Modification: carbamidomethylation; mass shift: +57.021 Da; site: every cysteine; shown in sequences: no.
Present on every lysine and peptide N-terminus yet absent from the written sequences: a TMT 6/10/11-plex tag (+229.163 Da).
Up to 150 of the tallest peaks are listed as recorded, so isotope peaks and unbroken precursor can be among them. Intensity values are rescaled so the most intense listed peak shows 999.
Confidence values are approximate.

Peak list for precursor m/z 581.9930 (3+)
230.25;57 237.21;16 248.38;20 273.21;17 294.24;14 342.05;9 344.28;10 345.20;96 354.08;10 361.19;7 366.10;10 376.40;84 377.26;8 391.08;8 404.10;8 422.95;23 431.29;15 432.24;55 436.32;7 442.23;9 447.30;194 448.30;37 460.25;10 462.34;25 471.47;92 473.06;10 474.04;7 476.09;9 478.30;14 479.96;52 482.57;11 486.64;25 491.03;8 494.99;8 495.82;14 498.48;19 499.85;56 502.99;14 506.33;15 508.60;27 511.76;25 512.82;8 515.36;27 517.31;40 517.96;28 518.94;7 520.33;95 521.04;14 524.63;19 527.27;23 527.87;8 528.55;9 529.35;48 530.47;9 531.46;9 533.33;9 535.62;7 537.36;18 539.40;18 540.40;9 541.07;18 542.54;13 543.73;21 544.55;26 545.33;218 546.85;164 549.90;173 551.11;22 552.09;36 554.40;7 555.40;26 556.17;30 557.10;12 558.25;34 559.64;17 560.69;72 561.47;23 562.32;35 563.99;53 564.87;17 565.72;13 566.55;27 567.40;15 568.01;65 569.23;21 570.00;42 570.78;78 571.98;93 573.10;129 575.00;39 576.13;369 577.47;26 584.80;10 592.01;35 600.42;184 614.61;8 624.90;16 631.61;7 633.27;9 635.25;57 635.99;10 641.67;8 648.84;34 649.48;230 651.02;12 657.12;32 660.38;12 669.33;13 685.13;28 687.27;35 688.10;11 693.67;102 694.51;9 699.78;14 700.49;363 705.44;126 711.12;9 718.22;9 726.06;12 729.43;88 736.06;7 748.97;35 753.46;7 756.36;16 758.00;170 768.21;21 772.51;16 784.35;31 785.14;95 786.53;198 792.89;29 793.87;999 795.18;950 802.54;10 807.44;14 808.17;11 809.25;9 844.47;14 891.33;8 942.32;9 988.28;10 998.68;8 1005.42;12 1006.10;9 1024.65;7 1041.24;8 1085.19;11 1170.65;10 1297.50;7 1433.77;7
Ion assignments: 576.13 (precursor-H2O+++); 700.49 (y11++); 649.48 (b10++); 545.33 (b3+); 786.53 (b6+); 447.30 (y2+); 600.42 (y9++); 705.44 (y4+); 345.20 (b1+); 520.33 (b8++); 729.43 (b5+); 376.40 (y1+); 432.24 (b2+); 479.96 (y6++); 517.31 (a3+); 448.30 (y2+ isotope); 657.12 (y10++); 527.27 (b3-H2O+); 377.26 (y1+ isotope)
Suggested sequence: DSLPSGPREEAK, 99%
PTMs: only the fixed ones | Molecular formula: C69[13C]8H128N18[15N]2O25 | Theoretical neutral mass: 1742.9569 Da | Intensity explained: 32% | Cleavages seen: 8 of 11 | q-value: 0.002 | From protein: Transport and Golgi organization protein 1 homolog (Mia3, Q8BI84) | Position in protein: 1901-1912 | Organism: Mus musculus | Precursor neutral mass: 1742.957 Da | Residues whose order the peaks leave open: P4-S5, P7-R8

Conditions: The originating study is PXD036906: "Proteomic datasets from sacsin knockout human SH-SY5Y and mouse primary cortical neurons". Origin (species): Mus musculus. Proteolytic enzyme: trypsin. Precursor fragmentation: CID. Fragment m/z values are accurate only to about 0.5.